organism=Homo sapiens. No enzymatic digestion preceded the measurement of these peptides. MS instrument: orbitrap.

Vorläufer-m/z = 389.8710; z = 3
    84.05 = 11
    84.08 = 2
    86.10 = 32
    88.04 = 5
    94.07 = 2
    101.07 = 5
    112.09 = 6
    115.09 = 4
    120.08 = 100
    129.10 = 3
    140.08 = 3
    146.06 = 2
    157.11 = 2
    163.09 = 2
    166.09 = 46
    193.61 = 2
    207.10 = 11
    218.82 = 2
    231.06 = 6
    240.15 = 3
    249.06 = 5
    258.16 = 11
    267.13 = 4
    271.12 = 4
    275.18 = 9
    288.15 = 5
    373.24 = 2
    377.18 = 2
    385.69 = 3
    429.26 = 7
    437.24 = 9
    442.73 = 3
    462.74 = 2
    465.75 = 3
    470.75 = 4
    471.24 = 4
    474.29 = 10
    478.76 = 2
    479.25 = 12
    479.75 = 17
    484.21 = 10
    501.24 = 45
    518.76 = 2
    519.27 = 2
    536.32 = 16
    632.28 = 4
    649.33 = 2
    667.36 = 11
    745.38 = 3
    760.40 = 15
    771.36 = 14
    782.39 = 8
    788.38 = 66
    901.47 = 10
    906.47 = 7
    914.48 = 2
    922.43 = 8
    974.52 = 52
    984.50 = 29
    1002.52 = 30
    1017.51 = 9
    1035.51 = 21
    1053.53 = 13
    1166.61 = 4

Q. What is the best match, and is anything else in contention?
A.
* RTQDMRLTF (confidence 99%)

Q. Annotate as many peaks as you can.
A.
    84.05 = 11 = immonium Q-NH3
    84.08 = 2 = ?
    86.10 = 32 = immonium L/I
    88.04 = 5 = immonium D
    94.07 = 2 = ?
    101.07 = 5 = immonium Q
    112.09 = 6 = immonium R-NH3
    115.09 = 4 = ?
    120.08 = 100 = immonium F
    129.10 = 3 = ?
    140.08 = 3 = ?
    146.06 = 2 = ?
    157.11 = 2 = ?
    163.09 = 2 = ?
    166.09 = 46 = y1
    193.61 = 2 = b3++
    207.10 = 11 = ?
    218.82 = 2 = ?
    231.06 = 6 = ?
    240.15 = 3 = b2-H2O
    249.06 = 5 = ?
    258.16 = 11 = b2
    267.13 = 4 = y2
    271.12 = 4 = ?
    275.18 = 9 = ?
    288.15 = 5 = int(MR)
    373.24 = 2 = ?
    377.18 = 2 = ?
    385.69 = 3 = b6-H2O++
    429.26 = 7 = ?
    437.24 = 9 = ?
    442.73 = 3 = b7-NH3++
    462.74 = 2 = ?
    465.75 = 3 = ?
    470.75 = 4 = ?
    471.24 = 4 = ?
    474.29 = 10 = ?
    478.76 = 2 = ?
    479.25 = 12 = ?
    479.75 = 17 = ?
    484.21 = 10 = ?
    501.24 = 45 = b4
    518.76 = 2 = ?
    519.27 = 2 = ?
    536.32 = 16 = y4
    632.28 = 4 = b5
    649.33 = 2 = ?
    667.36 = 11 = y5
    745.38 = 3 = ?
    760.40 = 15 = ?
    771.36 = 14 = b6-NH3
    782.39 = 8 = y6
    788.38 = 66 = b6
    901.47 = 10 = b7
    906.47 = 7 = ?
    914.48 = 2 = ?
    922.43 = 8 = ?
    974.52 = 52 = a8
    984.50 = 29 = b8-H2O
    1002.52 = 30 = b8
    1017.51 = 9 = ?
    1035.51 = 21 = ?
    1053.53 = 13 = ?
    1166.61 = 4 = ?

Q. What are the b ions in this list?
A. b2, b3, b4, b5, b6, b7 and b8.

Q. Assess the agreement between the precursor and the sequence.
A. The m/z calculates to 389.8695, so the error is +3.9 ppm.